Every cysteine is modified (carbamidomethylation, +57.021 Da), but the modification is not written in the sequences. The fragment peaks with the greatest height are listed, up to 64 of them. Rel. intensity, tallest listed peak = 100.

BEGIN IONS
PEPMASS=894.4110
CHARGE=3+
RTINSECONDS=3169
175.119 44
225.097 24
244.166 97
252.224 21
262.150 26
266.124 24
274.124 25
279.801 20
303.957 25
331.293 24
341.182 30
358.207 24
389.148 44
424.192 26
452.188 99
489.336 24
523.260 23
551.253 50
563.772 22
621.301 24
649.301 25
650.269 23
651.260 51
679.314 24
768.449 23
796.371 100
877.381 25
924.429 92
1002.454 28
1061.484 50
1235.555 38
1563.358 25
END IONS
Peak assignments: y1 175.12, y2 262.15, y5 649.30, y6 796.37, y7 924.43, y8 1061.48, y10 1235.56, b4 452.19, b5 551.25, b6 679.31, b10-H2O++ 563.77, a4 424.19, a5 523.26, internal SH 225.10, internal QH 266.12
Candidates, best first: {"AENHVQHLQSACASSHQFQQMSR": "highly likely, 90%"}
Bond coverage: 10 of 22
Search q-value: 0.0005
Residues whose order the peaks leave open: A1-H4, H7-A13, Q19-M21

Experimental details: The sample was obtained from Homo sapiens. Conditions of this sample: material: primary meningeal cells; extract: tryptic digest, total proteome. Protein cleavage by trypsin. MS instrument: Q Exactive HF.